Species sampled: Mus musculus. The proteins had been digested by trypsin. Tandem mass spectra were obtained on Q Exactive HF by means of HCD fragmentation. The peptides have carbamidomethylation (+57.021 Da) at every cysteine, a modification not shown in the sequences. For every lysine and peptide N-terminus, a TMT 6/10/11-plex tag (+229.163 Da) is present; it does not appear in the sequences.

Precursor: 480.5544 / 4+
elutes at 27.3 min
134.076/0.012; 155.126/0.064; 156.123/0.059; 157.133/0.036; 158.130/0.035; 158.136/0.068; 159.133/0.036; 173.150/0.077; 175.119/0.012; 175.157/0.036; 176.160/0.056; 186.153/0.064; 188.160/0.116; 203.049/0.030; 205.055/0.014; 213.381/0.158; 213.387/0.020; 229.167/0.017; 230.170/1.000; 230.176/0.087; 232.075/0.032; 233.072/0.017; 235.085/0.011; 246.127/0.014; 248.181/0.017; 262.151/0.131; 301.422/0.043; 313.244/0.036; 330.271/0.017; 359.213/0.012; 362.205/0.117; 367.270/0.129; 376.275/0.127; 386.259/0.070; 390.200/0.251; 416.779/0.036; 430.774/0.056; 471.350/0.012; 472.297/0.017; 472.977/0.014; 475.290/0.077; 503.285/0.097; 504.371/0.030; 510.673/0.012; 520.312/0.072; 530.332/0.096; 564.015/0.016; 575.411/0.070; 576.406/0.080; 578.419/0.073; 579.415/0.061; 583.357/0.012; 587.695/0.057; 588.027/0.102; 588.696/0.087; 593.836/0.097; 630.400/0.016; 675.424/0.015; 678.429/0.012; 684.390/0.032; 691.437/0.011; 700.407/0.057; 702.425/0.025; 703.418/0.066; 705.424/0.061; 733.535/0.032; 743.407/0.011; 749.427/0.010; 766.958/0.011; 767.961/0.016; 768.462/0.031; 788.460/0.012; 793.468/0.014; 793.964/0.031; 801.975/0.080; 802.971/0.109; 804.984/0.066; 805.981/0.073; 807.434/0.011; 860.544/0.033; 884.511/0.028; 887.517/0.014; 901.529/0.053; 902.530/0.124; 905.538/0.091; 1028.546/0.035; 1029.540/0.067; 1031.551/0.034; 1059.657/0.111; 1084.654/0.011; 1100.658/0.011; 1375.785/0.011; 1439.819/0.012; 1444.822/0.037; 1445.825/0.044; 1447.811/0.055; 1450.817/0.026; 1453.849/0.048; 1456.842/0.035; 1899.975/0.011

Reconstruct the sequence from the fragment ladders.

The neutral mass is 1918.188 Da for the 4+ precursor at m/z 480.5544.

y ladder, starting at 19.018 for water plus a proton, read from the C-terminus:
y1 376.275: +357.257 = K(+229.16)
y2 733.535: +357.260 = K(+229.16)
y? 1059.657: +326.122 = possibly Y + Y
Difference between MH+ and the last y ion: 859.54 = residues left unassigned

In the b series, reading runs from the N-terminus and begins at a proton (1.007):
b1 390.200: +389.193 = C(+57.02) with the terminal +229.16
b2 503.285: +113.085 = L/I
b3 860.544: +357.259 = K(+229.16)

Partial sequence: CLK<gap 326.122>KK. L is written for L/I.

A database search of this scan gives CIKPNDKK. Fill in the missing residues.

326.122: PND, 326.123 by calculation
Total: 1918.185 Da calculated, 1918.188 Da from the precursor.

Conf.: almost certain, 98%
Marked peaks:
230.170 intact tag
362.205 a1
367.270 y2(2+)
376.275 y1
390.200 b1
430.774 b3(2+)
472.977 y6(3+)
475.290 a2
503.285 b2
510.673 y7(3+)
530.332 y5(2+)
593.836 b6(2+)
684.390 internal KPND
733.535 y2
860.544 b3
1059.657 y5